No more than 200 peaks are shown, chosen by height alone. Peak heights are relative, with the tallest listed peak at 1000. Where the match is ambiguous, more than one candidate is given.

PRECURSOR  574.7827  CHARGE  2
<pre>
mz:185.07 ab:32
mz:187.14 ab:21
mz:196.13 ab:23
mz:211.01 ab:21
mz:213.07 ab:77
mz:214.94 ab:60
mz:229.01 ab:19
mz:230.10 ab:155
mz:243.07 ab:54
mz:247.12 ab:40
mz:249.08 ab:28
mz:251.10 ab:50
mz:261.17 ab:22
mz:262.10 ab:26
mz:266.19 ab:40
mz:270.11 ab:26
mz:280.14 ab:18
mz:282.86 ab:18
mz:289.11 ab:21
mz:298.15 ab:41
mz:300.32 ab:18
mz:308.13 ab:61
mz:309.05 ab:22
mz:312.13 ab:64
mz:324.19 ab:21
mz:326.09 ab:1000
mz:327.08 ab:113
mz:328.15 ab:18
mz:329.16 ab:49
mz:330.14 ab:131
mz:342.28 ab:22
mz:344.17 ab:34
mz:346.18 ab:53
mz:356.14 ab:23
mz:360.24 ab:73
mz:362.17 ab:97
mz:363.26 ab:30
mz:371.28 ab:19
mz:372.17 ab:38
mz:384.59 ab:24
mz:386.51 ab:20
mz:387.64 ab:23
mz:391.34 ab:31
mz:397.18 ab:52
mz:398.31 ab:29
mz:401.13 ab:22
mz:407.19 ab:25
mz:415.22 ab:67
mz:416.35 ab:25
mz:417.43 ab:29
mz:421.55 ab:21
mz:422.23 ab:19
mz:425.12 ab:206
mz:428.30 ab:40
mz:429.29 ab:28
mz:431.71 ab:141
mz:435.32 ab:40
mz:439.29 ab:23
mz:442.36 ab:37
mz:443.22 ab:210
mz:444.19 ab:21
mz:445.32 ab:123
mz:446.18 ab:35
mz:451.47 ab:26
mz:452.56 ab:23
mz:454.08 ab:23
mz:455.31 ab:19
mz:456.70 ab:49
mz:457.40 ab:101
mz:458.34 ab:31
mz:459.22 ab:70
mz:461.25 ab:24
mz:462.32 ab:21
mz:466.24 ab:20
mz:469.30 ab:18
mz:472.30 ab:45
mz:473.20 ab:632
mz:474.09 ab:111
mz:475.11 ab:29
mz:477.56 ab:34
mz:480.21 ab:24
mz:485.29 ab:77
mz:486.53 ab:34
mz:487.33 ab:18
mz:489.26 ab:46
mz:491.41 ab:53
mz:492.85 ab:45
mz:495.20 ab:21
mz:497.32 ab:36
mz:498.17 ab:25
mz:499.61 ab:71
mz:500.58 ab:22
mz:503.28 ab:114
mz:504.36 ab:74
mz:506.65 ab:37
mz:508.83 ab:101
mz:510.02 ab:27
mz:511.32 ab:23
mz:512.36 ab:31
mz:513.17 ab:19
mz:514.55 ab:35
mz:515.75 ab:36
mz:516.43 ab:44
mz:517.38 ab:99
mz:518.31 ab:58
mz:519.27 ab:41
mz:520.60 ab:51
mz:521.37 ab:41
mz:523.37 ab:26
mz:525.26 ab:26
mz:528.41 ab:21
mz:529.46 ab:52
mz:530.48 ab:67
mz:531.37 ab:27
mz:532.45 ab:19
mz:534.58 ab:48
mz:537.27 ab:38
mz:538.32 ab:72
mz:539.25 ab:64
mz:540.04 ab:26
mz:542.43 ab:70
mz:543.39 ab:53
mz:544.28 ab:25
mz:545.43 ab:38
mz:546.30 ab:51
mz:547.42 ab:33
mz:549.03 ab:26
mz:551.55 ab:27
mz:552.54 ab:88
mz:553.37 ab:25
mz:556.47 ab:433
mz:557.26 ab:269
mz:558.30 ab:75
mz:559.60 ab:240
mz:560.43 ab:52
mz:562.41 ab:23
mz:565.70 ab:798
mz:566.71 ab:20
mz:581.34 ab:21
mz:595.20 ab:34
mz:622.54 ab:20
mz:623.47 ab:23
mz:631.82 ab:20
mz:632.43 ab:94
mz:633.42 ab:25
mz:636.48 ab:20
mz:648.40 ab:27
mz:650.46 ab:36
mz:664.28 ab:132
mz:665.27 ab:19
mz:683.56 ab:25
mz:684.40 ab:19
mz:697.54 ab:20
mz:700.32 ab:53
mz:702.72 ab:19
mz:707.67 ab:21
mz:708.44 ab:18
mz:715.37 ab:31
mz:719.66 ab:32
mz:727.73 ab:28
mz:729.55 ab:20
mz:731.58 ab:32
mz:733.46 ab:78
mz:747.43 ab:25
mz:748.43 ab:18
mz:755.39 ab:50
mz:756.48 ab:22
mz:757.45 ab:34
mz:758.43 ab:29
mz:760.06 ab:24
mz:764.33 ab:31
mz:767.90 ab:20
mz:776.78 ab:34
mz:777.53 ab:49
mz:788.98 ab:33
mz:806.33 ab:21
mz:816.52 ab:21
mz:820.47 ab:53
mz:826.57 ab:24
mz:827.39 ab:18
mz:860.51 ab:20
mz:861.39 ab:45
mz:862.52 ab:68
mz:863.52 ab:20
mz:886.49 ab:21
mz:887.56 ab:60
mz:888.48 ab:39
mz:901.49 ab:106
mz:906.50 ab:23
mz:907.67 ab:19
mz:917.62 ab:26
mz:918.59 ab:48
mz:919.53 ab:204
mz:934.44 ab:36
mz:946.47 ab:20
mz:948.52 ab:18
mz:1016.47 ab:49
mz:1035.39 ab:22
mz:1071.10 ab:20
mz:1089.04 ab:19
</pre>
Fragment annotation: 230.10 y(2) +PN, 517.38 y(5) +TSV, 664.28 y(6) +F, 777.53 y(7) +I, 906.50 y(8) +E, 485.29 b(5), 632.43 b(6) +F, 733.46 b(7) +T, 820.47 b(8) +S, 919.53 b(9) +V, 901.49 b(9)-H2O, 565.70 precursor-H2O++, 633.42 b(6) M+1, 665.27 y(6) M+1
Shortlist:
1. GQGEIFTSVPN - 0.99
Elemental formula: C50H77N13O18
Theoretical neutral mass: 1147.5510 Da
Error: -0.1 ppm
Explained intensity: 16%
Backbone bonds with an ion: 7 of 10
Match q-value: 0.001
Measured neutral mass: 1147.551 Da
Specificity: one end was not made by the enzyme
Stretches of unproven order: G1-G3, P10-N11

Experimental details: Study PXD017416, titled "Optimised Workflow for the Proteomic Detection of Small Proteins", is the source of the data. Sample conditions: organism: Bacillus subtilis; strain: 168 trp+; material: cells; extract: Arg-C digest; method: LTQ Orbitrap Elite, CID. The fragments were produced by CID. Fragment masses are of low resolution, good to about 0.5 m/z.